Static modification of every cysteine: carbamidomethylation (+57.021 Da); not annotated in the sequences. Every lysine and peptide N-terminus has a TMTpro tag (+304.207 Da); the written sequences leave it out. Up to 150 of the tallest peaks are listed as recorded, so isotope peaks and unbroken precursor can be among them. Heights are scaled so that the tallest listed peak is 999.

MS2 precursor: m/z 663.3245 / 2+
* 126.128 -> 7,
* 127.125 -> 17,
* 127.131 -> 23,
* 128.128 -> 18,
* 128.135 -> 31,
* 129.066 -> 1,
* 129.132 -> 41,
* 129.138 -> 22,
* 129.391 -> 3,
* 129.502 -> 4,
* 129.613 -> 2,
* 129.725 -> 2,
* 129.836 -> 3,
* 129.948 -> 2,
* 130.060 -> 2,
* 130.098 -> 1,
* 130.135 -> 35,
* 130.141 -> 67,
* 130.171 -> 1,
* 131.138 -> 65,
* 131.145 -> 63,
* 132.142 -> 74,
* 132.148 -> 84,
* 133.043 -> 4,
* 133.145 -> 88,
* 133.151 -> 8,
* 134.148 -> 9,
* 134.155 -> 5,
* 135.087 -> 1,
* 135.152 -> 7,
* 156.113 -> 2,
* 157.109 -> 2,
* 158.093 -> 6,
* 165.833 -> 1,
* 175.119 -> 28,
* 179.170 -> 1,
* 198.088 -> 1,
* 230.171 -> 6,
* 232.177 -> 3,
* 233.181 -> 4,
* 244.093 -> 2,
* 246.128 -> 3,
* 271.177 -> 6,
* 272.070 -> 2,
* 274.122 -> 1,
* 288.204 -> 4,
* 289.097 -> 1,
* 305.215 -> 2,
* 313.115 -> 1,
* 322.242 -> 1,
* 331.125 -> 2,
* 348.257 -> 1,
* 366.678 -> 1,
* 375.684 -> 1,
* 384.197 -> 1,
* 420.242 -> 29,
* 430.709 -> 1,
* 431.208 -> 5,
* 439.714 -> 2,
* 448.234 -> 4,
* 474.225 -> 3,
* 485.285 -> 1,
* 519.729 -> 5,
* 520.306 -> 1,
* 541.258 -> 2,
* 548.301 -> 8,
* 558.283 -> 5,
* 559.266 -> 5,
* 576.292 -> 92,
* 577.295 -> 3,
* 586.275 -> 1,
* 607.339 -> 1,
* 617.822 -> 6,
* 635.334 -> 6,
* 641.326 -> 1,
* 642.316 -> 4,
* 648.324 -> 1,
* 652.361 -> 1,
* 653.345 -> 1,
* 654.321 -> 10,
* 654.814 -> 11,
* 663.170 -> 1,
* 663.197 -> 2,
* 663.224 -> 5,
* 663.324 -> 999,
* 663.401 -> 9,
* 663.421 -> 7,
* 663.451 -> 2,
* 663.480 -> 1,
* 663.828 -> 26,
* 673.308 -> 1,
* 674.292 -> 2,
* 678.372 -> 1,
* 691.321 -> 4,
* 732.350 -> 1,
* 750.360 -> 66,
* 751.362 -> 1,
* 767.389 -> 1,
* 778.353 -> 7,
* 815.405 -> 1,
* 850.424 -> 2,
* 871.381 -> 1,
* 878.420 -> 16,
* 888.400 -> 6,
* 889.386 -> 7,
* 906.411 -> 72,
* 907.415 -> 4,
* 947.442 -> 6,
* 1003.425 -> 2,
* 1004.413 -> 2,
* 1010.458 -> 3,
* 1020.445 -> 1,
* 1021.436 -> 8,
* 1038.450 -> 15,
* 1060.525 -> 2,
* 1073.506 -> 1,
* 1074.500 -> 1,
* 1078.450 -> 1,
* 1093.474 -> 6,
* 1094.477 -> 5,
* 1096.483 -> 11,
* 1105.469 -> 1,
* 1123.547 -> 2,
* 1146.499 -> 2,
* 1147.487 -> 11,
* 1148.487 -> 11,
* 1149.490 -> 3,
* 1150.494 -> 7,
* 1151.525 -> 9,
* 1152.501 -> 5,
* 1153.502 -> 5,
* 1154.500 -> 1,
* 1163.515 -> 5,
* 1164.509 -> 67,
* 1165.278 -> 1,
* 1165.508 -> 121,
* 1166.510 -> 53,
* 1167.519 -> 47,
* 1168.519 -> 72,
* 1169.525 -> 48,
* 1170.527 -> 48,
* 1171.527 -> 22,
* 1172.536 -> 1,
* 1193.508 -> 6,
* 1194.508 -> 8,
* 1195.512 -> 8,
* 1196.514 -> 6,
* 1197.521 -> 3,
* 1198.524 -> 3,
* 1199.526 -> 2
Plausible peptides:
- DQSDQCLR [near certain]
Elemental formula: C46[13C]7H89N15[15N]2O20S | Calculated mass: 1324.6366 Da | Error: -1.6 ppm | Bonds covered: 7 of 7 | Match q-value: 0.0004 | Protein: Methylcrotonoyl-CoA carboxylase subunit alpha, mitochondrial (Mccc1, Q99MR8) | Protein positions: 181-188 | Precursor neutral mass: 1324.634 Da | Residues whose order the peaks leave open: none
Annotation: 663.324: prec++, 576.292: y4, 133.145: reporter, 132.148: reporter, 132.142: reporter, 906.411: y7, 130.141: reporter, 750.360: b4, 131.138: reporter, 131.145: reporter, 129.132: reporter, 130.135: reporter, 128.135: reporter, 420.242: b1, 175.119: y1, 127.131: reporter, 129.138: reporter, 128.128: reporter, 127.125: reporter, 878.420: b5, 1038.450: b6, 654.814: prec-NH3++, 654.321: prec-H2O++, 134.148: reporter, 1151.525: b7, 133.151: reporter, 548.301: b2, 126.128: reporter, 135.152: reporter, 889.386: y7-NH3, 778.353: y6, 635.334: b3, 158.093: y1-NH3, 888.400: y7-H2O, 271.177: y2-NH3, 431.208: y3-NH3, 559.266: y4-NH3, 558.283: y4-H2O, 134.155: reporter, 133.043: Imm-C(cam), 288.204: y2, 448.234: y3, 907.415: y7 iso1, 691.321: y5, 1010.458: a6, 577.295: y4 iso1, 246.128: internal CL-CO, 244.093: internal DQ, 305.215: whole tag, 850.424: a5, 1123.547: a7, 674.292: y5-NH3, 157.109: y1-H2O, 331.125: internal QSD, 289.097: internal QC, 732.350: b4-H2O, 673.308: y5-H2O, 313.115: internal QSD-H2O, 274.122: internal CL, 1020.445: b6-H2O, 520.306: a2, 607.339: a3, 751.362: b4 iso1

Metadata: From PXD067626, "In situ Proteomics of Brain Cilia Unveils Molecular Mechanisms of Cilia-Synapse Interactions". The sample material stems from Mus musculus. Experimental condition: extract: streptavidin-enriched biotinylated proteins; fraction: fraction 1. The proteins were cleaved with trypsin. Fragmentation: HCD.